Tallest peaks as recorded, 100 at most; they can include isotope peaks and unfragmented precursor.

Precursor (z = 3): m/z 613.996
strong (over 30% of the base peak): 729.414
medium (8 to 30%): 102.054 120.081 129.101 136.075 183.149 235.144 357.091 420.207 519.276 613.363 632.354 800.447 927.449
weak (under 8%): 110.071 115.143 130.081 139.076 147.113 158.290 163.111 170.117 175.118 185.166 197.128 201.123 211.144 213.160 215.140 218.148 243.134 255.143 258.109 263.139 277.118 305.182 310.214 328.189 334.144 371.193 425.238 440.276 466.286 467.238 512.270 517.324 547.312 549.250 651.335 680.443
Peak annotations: 102.054 imm(E); 120.081 imm(F); 129.101 y1-H2O; 136.075 imm(Y); 147.113 y1; 183.149 int PL-CO; 185.166 int LV-CO; 201.123 y2-NH3; 211.144 int PL; 213.160 int LV; 215.140 int EL-CO; 218.148 y2; 235.144 a2; 243.134 int EL; 263.139 b2; 277.118 int FE; 305.182 y3; 310.214 int PLV; 328.189 int LVD; 420.207 y4; 425.238 int PLVD; 512.270 int PLVDS; 519.276 y5; 651.335 b6; 729.414 y7; 800.447 y8; 927.449 b8
Assignment: YVTSSLFELAPLVDSAK
Match probability: 99%
Calculated mass: 1838.9666 Da; Share of listed intensity explained: 75%; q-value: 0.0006; Precursor neutral mass: 1838.966 Da; Stretches of unproven order: Y1-V2, T3-L6, F7-E8, P11-L12

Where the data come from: enzyme=trypsin.